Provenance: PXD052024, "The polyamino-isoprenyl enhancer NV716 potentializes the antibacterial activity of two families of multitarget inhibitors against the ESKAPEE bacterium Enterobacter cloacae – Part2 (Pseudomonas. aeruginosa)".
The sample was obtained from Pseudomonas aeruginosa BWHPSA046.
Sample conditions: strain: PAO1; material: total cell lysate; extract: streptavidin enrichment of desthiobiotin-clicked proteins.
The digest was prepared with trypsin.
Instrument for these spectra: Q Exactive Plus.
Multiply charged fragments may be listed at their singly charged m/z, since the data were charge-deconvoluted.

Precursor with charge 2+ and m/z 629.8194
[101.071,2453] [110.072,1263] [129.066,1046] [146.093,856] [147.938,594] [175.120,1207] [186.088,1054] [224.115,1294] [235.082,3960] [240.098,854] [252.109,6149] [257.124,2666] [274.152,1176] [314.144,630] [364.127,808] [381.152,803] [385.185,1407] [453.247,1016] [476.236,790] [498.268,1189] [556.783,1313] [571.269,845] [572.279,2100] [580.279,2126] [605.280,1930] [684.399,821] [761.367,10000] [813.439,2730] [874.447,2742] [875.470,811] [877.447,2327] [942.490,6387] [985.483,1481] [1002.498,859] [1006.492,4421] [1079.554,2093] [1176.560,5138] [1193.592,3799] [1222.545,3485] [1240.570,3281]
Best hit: AGQQLGVEEEAK
Confidence: 99%
Other possibilities: none
Modified residues: none
Formula: C52H87N15O21
Calculated mass: 1257.6201 Da
Mass error: +3.3 ppm
Bonds covered: 6 of 11
Precursor neutral mass: 1257.624 Da
Residues whose order the peaks leave open: A1-G2, G6-V7, E9-K12
Interpreted peaks:
[101.071,2453] [a2+] [110.072,1263] [?] [129.066,1046] [b2+] [146.093,856] [?] [147.938,594] [?] [175.120,1207] [?] [186.088,1054] [?] [224.115,1294] [?] [235.082,3960] [?] [240.098,854] [b3-NH3+] [252.109,6149] [?] [257.124,2666] [b3+] [274.152,1176] [?] [314.144,630] [int GQQ] [364.127,808] [?] [381.152,803] [?] [385.185,1407] [b4+] [453.247,1016] [?] [476.236,790] [y4+] [498.268,1189] [b5+] [556.783,1313] [y10-H2O++] [571.269,845] [?] [572.279,2100] [?] [580.279,2126] [?] [605.280,1930] [y5+] [684.399,821] [?] [761.367,10000] [y7+] [813.439,2730] [?] [874.447,2742] [y8+] [875.470,811] [?] [877.447,2327] [?] [942.490,6387] [?] [985.483,1481] [y9-NH3+] [1002.498,859] [y9+] [1006.492,4421] [?] [1079.554,2093] [?] [1176.560,5138] [?] [1193.592,3799] [?] [1222.545,3485] [?] [1240.570,3281] [?]